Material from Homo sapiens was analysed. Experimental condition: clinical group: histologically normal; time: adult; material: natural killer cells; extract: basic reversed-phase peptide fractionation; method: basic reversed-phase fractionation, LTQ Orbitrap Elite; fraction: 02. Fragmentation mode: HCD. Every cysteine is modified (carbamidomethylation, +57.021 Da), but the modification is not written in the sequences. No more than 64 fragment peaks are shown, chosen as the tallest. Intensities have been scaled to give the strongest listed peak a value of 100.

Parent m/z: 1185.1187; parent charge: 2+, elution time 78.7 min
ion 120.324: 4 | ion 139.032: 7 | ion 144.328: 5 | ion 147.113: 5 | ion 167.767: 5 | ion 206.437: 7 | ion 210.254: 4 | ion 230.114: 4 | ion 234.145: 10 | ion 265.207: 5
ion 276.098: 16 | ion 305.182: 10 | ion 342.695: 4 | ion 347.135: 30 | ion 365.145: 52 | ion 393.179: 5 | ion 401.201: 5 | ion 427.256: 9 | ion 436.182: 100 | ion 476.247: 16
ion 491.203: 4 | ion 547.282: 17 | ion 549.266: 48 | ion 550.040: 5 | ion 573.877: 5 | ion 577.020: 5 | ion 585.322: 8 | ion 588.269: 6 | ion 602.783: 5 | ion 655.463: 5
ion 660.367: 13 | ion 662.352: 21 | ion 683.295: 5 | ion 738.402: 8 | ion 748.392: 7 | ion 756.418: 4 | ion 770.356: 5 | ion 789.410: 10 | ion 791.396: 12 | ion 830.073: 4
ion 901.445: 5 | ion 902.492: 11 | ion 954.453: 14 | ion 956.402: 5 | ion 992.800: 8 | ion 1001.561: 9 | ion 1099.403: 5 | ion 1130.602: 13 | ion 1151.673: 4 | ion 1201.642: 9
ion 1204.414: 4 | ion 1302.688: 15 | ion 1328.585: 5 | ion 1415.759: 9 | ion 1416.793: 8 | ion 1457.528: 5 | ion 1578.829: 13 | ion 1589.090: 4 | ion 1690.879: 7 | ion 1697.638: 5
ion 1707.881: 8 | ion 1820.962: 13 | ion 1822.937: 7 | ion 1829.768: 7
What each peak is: 147.11 -> y1, 230.11 -> internal-SAA, 234.15 -> y2, 276.10 -> b2-H2O, 305.18 -> y3, 347.14 -> b3-H2O, 365.15 -> b3, 401.20 -> internal-TAEV, 427.26 -> internal-AILE, 436.18 -> b4, 476.25 -> y5, 547.28 -> y6, 549.27 -> b5, 660.37 -> y7, 662.35 -> b6, 789.41 -> y8, 791.40 -> b7, 902.49 -> y9, 954.45 -> b8, 1001.56 -> y10, 1130.60 -> y11, 1201.64 -> y12, 1302.69 -> y13, 1578.83 -> y15, 1707.88 -> y16, 1820.96 -> y17, 1822.94 -> b16
Possible identities: {"[+43.0058]-YSAAILEYLTAEVLELAGNASK": "99%"}
Molecular formula: C106H169N25O36
Mass error: +2.8 ppm
Measured neutral mass: 2368.223 Da
Residues whose order the peaks leave open: Y1-A3, G18-N19